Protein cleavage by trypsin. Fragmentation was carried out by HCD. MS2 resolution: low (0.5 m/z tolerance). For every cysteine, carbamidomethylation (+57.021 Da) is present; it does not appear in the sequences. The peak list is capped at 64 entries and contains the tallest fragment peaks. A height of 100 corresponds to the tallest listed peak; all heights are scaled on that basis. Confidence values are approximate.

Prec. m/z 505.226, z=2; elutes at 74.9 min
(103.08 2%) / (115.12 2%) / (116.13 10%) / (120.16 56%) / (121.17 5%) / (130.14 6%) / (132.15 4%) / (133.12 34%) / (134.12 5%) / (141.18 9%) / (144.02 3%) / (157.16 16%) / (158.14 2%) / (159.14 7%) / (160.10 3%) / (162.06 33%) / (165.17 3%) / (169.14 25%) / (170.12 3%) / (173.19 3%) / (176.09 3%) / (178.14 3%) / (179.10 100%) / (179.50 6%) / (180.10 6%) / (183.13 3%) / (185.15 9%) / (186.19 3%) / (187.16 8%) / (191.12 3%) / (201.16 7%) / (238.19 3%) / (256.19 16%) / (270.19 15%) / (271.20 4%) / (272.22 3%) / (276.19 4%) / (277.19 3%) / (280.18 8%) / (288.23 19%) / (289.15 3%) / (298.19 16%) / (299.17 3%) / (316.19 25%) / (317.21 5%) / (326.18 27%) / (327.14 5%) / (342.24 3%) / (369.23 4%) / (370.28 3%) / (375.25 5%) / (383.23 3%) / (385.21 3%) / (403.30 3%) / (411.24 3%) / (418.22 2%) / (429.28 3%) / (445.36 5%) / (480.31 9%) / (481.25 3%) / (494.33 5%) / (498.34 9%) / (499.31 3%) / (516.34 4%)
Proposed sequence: EWISPAFC
ID confidence: fairly confident, 95%
Formula: C47H64N10O13S; Intensity explained: 46%; Bonds covered: 5 of 7; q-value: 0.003; Precursor neutral mass: 1008.437 Da
Fragment assignments: 179.10 y1, 326.18 y2, 494.33 y4, 316.19 b2, 429.28 b3, 516.34 b4, 298.19 b2-H2O, 411.24 b3-H2O, 498.34 b4-H2O, 288.23 a2, 120.16 imm F, 159.14 imm W, 499.31 b4-H2O M+1